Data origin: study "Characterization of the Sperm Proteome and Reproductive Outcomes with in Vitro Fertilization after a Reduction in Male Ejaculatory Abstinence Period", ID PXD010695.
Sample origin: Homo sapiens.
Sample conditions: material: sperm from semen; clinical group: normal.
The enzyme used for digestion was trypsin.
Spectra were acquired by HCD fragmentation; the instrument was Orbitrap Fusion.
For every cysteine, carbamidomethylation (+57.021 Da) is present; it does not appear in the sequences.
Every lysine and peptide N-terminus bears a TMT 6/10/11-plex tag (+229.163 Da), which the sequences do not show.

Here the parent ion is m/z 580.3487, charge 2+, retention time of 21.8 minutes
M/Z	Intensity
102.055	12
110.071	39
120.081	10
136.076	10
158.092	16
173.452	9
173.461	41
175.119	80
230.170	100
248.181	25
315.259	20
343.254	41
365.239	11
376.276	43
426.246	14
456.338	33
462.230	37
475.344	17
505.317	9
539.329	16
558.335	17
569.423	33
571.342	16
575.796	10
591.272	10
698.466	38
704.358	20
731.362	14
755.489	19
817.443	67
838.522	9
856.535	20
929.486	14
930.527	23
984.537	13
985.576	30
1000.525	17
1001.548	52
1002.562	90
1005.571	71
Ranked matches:
#1 IILEGTER [very strong, 99%]
Mods: only the fixed ones | Monoisotopic mass: 1158.6811 Da | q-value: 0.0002 | Protein: Guanine nucleotide exchange factor C9orf72 (C9orf72, Q96LT7) | Protein positions: 157-164 | Measured neutral mass: 1158.683 Da
Peak assignments: 102.055 [immonium E], 158.092 [y(1)-NH3], 175.119 [y(1)], 230.170 [cleaved tag], 315.259 [a(1)], 343.254 [b(1)], 456.338 [b(2)], 462.230 [y(4)], 569.423 [b(3)], 571.342 [p-H2O^2], 591.272 [y(5)], 698.466 [b(4)], 704.358 [y(6)], 755.489 [b(5)], 817.443 [y(7)], 838.522 [b(6)-H2O], 856.535 [b(6)], 985.576 [b(7)]